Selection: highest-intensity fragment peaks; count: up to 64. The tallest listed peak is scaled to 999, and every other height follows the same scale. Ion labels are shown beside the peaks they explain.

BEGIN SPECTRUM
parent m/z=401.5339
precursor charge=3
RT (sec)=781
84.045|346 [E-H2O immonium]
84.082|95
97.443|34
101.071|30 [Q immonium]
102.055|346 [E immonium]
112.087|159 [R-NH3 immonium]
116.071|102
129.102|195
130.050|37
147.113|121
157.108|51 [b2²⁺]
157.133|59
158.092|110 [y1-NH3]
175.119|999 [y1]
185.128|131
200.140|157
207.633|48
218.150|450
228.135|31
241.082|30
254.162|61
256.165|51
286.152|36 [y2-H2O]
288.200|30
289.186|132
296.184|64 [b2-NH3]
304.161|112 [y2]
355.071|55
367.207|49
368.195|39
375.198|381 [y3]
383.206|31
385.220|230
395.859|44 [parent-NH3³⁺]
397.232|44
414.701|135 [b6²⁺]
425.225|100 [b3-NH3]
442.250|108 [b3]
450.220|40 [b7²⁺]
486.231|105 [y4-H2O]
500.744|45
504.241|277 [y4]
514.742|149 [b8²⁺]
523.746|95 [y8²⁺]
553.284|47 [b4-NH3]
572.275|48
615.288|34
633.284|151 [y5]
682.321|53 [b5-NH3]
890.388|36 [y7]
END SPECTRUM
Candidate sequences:
1) RREQEEAER	99%
Precursor error: -0.1 ppm
Backbone bonds with an ion: 8 of 8
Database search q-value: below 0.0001
Observed mass: 1201.580 Da
Residues the ladder does not order: none

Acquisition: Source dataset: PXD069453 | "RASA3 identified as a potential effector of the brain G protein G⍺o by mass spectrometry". The biological source of the sample is Mus musculus. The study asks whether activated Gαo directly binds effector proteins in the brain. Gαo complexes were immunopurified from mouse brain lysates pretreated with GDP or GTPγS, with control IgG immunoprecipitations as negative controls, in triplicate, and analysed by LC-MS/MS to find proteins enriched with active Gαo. The sample: material: whole brain lysate immunoprecipitate; treatment: anti-Gαo IP, GDP; dose: 100 µM nucleotide; extract: gel plug in-gel tryptic digest. Digestion enzyme: trypsin. Source instrument: Q Exactive Plus.